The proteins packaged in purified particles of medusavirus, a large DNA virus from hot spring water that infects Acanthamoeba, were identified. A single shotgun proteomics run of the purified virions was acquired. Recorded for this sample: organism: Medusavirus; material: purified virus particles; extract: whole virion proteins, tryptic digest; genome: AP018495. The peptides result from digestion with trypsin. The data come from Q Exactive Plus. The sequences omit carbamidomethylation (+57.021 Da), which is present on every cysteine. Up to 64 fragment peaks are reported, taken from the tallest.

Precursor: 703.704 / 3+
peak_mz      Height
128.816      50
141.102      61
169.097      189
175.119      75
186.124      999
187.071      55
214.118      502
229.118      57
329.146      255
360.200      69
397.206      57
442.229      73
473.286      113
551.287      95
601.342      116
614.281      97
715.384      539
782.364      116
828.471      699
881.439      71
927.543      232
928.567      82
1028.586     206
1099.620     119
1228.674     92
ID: NVDLGDPAVEATVINQLNAR (high)
Modifications: none | Share of listed intensity explained: 94% | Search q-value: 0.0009 | Residues whose order the peaks leave open: N1-V2, G5-D6, P7-A8, N18-A19
Assignments: 186.124 = a2; 828.471 = y7; 715.384 = y6; 214.118 = b2; 329.146 = b3; 927.543 = y8; 1028.586 = y9; 169.097 = PA internal; 1099.620 = y10; 782.364 = b8; 601.342 = y5; 473.286 = y4; 614.281 = b6; 1228.674 = y11; 175.119 = y1; 442.229 = b4; 881.439 = b9; 360.200 = y3; 141.102 = PA-CO internal; 229.118 = DL internal; 397.206 = PAVE internal